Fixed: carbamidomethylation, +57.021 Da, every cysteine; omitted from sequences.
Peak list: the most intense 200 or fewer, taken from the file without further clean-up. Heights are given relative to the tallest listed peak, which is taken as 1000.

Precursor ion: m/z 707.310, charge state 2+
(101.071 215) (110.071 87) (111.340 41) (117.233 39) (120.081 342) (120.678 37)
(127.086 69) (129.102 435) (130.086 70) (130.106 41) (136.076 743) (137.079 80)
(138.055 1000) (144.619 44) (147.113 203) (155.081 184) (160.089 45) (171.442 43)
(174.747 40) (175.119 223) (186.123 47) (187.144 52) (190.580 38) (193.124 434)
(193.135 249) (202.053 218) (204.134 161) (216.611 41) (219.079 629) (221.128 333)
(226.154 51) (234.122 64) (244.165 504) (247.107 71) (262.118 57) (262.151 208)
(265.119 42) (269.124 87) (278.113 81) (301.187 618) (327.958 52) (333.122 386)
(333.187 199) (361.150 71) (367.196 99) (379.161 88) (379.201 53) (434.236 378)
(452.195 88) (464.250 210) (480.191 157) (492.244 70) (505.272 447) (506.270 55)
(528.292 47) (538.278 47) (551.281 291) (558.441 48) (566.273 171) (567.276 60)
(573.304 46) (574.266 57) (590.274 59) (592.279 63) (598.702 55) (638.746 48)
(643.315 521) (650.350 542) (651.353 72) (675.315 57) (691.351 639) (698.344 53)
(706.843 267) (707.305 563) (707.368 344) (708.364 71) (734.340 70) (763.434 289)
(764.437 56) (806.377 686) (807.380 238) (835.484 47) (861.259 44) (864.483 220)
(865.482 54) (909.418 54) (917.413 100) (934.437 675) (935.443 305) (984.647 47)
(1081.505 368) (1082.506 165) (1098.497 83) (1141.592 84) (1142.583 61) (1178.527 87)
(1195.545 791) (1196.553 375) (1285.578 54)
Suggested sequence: AM[Oxidation]NFQDWATASR - highly likely, 90%
Mods: oxidation on M2
Chemical formula: C60H88N18O20S
Protein's organism: Homo sapiens
Observed mass: 1412.605 Da
Order taken from the database: A1-M2
Ion assignments: 1195.545 = y10 | 806.377 = y7 | 934.437 = y8 | 691.351 = y6 | 219.079 = b2 | 505.272 = y5 | 333.122 = b3 | 434.236 = y4 | 1196.553 = y10 13C | 1081.505 = y9 | 120.081 = imm(F) | 935.443 = y8 13C | 807.380 = y7 13C | 175.119 = y1 | 101.071 = imm(Q) | 262.151 = y2 | 333.187 = y3 | 155.081 = b2-CH4SO | 1082.506 = y9 13C | 480.191 = b4 | 917.413 = y8-NH3 | 452.195 = a4 | 269.124 = b3-CH4SO | 1178.527 = y10-NH3 | 675.315 = p-CH4SO^2

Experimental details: Source organism: Homo sapiens. Fragmented by HCD.